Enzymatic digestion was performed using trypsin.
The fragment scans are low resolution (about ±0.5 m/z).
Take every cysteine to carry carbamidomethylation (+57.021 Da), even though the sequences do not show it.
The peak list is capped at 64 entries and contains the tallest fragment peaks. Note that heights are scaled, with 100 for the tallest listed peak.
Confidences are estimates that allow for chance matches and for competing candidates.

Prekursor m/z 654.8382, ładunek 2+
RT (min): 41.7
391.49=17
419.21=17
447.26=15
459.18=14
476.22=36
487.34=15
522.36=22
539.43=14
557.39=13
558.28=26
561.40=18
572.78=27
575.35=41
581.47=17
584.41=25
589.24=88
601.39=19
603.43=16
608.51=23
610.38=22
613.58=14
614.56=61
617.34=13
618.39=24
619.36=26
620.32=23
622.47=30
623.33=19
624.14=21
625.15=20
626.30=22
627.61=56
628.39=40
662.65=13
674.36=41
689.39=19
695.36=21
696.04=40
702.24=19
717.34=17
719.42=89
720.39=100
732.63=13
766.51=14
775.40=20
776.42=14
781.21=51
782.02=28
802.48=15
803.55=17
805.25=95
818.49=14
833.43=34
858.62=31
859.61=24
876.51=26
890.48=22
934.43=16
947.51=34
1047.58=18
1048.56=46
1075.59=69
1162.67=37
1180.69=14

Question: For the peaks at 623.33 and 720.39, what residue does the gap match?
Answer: Observed 97.06, residue mass 97.05, matched to proline (P).

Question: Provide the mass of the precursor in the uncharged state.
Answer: 1307.662 Da = 2 × (m/z − 1.00728).

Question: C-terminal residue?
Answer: Residue: lysine (K).

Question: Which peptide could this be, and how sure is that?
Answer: (fo)-IYQRPFGGQSK [fairly high, 85%]

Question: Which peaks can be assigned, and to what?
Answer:
720.39 y7
589.24 b4
1075.59 b9
1162.67 b10
476.22 y5
833.43 b6
947.51 b8
876.51 y8
584.41 y10++
890.48 b7
623.33 y6
561.40 a4
1047.58 a9
419.21 y4

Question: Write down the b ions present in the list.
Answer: b4, b6, b7, b8, b9 and b10.

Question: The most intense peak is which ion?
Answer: m/z 720.39 is labelled y7, which refers to the last 7 residues (PFGGQSK), charge 1+.